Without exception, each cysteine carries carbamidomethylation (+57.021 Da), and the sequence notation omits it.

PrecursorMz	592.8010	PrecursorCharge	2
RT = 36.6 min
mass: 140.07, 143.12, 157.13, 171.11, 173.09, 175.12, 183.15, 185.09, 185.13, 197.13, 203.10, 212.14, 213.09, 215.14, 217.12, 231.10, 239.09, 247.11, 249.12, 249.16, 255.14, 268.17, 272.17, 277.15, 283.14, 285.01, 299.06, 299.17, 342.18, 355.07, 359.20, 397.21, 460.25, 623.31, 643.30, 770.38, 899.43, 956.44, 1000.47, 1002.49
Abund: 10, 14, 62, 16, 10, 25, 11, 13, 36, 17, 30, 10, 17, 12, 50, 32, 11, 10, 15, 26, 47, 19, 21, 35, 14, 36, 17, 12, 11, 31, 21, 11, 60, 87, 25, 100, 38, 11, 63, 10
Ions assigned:
| m/z | ion |
|---|---|
| 175.12 | y1 |
| 272.17 | y2 |
| 359.20 | y3 |
| 460.25 | y4 |
| 623.31 | y5 |
| 770.38 | y6 |
| 899.43 | y7 |
| 1000.47 | y8 |
| 185.13 | b2 |
| 255.14 | y2-NH3 |
| 342.18 | y3-NH3 |
| 268.17 | b3-H2O |
| 397.21 | b4-H2O |
| 157.13 | a2 |
| 185.09 | internal SP |
| 197.13 | internal LT-H2O |
| 203.10 | internal TE-CO |
| 213.09 | internal TE-H2O |
| 215.14 | internal LT |
| 231.10 | internal TE |
Assignment: ALTEFYTSPR (confident, 99%)
PTMs: none
Molecular formula: C54H81N13O17
Theoretical neutral mass: 1183.5873 Da
Precursor error: +0.1 ppm
Explained intensity: 66%
Bond coverage: 8 of 9
Taxon: Madurella mycetomatis
Measured neutral mass: 1183.587 Da
Order not shown by the fragments: A1-L2

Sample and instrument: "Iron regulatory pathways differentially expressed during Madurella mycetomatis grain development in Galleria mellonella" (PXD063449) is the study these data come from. Sample origin: Madurella mycetomatis. Recorded for this sample: strain: MM55; material: mycelia; treatment: iron limitation; time: 7 days; medium: iron-deplete yeast nitrogen base with glucose and glutamine, pH 6.5; extract: SDS lysate, FASP tryptic digest. Proteins were cut into peptides with trypsin. Instrument: Q Exactive; fragmentation: HCD.